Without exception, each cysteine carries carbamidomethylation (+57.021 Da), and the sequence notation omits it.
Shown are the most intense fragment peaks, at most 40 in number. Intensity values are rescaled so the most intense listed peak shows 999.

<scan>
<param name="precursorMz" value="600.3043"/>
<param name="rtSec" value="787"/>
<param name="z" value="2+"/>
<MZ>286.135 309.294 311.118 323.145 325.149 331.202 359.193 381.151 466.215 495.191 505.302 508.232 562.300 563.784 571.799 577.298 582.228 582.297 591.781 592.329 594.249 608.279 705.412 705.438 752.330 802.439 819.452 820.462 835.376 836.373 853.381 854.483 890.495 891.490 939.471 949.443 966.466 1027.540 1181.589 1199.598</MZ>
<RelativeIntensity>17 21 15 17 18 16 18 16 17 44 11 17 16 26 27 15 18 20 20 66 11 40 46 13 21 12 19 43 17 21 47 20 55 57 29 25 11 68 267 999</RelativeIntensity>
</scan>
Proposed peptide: GDHANISTGISK - 99%
Matched intensity: 69%
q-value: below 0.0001
Measured neutral mass: 1198.594 Da
Annotation: internal-HAN at 323.15; internal-ISTG at 359.19; b4 at 381.15; b5 at 495.19; y5 at 505.30; y11 2+ at 571.80; prec-NH3 2+ at 591.78; y6 at 592.33; b6 at 608.28; y7 at 705.41; y8-NH3 at 802.44; y8 at 819.45; b9-H2O at 835.38; b9 at 853.38; y9 at 890.50; b10-NH3 at 949.44; b10 at 966.47; y10 at 1027.54; prec at 1199.60

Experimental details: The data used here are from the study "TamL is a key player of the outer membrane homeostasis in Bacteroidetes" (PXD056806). Species of origin: Flavobacterium johnsoniae. Sample conditions: medium: CYE medium. Protein digestion was performed with trypsin. Spectra were acquired on timsTOF Pro.